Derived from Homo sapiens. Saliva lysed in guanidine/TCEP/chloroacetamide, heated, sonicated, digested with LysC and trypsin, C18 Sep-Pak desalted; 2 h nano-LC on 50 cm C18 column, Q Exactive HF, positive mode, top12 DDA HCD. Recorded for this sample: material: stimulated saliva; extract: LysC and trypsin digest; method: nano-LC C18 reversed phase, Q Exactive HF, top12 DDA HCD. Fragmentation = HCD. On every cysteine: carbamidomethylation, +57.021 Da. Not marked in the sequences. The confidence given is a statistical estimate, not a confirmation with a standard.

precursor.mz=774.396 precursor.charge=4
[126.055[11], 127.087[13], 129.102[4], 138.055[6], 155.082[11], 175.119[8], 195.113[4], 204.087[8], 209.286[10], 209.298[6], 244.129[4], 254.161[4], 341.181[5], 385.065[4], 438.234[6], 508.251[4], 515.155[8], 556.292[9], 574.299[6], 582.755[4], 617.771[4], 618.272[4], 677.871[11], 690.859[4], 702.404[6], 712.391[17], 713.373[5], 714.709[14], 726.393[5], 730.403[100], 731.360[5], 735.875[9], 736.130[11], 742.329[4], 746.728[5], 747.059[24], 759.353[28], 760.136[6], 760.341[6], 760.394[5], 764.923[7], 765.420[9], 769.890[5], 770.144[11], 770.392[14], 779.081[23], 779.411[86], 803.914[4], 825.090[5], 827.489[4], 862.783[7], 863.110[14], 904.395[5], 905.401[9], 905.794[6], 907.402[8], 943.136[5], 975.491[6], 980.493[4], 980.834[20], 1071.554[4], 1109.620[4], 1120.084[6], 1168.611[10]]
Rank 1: GPPQQGGHPPPPQGRPQ(deam)GPPQQGGHPRPPR (low, 60%); alternatively GPPQQGGHPPPPQGRPQGPPQ(deam)QGGHPRPPR (very low, 15%); alternatively GPPQQGGHPPPPQGRPQGPPQQ(deam)GGHPRPPR (very low, 15%); alternatively another sequence or form (very low, 10%)
These differ only in where the modification sits.
Protein: Salivary acidic proline-rich phosphoprotein 1/2 (PRH1, P02810)
Protein positions: 93-122
Organism: Homo sapiens
Neutral mass: 3093.555 Da
Peak identities, assuming the first: 127.09: a2, 155.08: b2, 175.12: y1, 195.11: int PP, 254.16: y2-H2O, 508.25: b5, 574.30: int PPPPQG, 714.71: y20+++, 731.36: a8, 735.88: b15-H2O++, 742.33: b8-NH3, 747.06: y21+++, 759.35: b8, 760.14: y29++++, 769.89: precursor-H2O++++, 770.14: precursor-NH3++++, 770.39: precursor-NH3++++ isotope, 779.41: y22+++, 803.91: y15++, 825.09: y23+++, 863.11: y25+++, 905.79: y26+++, 980.83: y28+++, 1071.55: y20++, 1120.08: y21++, 1168.61: y22++